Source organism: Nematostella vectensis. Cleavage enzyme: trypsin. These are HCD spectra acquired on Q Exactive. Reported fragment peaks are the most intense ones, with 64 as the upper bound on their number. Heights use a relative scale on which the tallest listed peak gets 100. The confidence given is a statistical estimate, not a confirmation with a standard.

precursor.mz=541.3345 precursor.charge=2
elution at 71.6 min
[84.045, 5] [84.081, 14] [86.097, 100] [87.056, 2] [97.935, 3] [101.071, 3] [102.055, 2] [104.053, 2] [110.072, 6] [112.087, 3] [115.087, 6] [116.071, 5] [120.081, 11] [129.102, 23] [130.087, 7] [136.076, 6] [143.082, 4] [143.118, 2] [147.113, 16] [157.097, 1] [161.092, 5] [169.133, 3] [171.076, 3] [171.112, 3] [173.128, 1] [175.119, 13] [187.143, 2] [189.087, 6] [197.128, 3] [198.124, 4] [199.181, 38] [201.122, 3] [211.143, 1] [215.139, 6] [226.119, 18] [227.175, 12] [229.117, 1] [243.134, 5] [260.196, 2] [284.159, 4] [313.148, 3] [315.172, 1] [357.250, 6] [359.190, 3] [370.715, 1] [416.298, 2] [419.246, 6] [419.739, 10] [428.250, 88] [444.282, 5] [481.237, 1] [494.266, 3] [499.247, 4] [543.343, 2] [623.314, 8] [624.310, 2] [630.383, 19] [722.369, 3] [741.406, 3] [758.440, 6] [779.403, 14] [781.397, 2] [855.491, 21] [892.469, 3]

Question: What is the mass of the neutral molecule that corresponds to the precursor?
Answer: It comes to 1080.654 Da, via (m/z − 1.00728) × 2.

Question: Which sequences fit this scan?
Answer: LLPQSVSPLK (0.99)

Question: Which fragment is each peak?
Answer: imm. Q-NH3 at 84.045, imm. K-NH3 at 84.081, imm. L/I at 86.097, imm. Q at 101.071, y1-H2O at 129.102, y1-NH3 at 130.087, y1 at 147.113, internal PQ-CO at 198.124, a2 at 199.181, internal LP at 211.143, internal PQ at 226.119, b2 at 227.175, y2 at 260.196, internal VSP at 284.159, internal PQS at 313.148, y3 at 357.250, y7-H2O(2+) at 370.715, y8-H2O(2+) at 419.246, y8-NH3(2+) at 419.739, y8(2+) at 428.250, y4 at 444.282, internal PQSVS at 499.247, y6 at 630.383, y7 at 758.440, y8 at 855.491

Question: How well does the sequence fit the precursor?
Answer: m/z calculated: 541.3344. Resulting error: +0.1 ppm.

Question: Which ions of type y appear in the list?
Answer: y1, y2, y3, y4, y6, y7 and y8.

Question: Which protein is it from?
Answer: All-trans-retinol 13,14-reductase (NEMVEDRAFT_v1g183264, A7RY06), residues 382 to 391.